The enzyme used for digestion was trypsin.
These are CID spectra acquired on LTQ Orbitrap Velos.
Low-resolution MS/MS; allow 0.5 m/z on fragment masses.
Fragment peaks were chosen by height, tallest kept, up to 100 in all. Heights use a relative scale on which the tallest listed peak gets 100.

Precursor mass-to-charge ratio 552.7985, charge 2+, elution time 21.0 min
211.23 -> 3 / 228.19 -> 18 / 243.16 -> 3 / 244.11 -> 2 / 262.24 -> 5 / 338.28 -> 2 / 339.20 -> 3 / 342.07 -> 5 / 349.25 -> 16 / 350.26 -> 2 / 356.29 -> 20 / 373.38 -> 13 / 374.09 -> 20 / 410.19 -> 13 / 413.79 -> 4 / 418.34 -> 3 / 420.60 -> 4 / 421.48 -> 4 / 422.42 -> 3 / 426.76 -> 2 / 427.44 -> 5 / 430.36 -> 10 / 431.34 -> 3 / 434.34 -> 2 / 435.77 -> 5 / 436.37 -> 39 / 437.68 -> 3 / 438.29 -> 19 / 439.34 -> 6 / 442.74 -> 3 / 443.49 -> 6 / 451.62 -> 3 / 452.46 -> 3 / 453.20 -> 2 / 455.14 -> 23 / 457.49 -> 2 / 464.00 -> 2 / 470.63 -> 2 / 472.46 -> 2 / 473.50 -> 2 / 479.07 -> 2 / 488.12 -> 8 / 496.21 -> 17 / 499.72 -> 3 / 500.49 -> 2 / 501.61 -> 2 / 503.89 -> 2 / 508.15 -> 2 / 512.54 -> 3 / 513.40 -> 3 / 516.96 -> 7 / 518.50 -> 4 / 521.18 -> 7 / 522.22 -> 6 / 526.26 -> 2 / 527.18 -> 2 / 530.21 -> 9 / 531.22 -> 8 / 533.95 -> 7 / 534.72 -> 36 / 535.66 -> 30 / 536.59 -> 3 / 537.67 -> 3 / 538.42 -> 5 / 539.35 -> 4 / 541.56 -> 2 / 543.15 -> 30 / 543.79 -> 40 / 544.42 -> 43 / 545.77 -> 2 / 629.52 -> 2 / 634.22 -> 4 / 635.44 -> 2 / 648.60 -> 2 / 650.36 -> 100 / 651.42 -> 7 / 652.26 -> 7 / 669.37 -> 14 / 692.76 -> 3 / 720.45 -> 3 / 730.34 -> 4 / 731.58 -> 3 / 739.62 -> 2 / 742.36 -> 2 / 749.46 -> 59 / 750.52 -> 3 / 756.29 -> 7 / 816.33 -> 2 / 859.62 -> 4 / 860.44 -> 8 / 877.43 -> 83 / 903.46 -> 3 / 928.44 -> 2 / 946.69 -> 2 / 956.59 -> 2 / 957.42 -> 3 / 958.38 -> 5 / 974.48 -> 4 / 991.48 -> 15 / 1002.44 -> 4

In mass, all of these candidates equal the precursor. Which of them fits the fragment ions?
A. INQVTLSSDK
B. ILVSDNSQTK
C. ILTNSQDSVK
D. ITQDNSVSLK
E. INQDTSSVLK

(A)
The b and y ions that match come to 15 for A, 5 for B, 6 for C, 3 for D and 9 for E.

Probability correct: 99%
Ions assigned: {"650.36": "y6", "877.43": "y8", "749.46": "y7", "543.79": "precursor-18^2+", "436.37": "y4", "455.14": "b4", "356.29": "b3", "438.29": "b4-17", "228.19": "b2", "496.21": "y9^2+", "349.25": "y3", "991.48": "y9", "669.37": "b6", "430.36": "y8-18^2+", "538.42": "b5-18", "262.24": "y2", "958.38": "b9", "339.20": "b3-17", "211.23": "b2-17", "750.52": "y7 isotope", "338.28": "b3-18", "350.26": "y3 isotope"}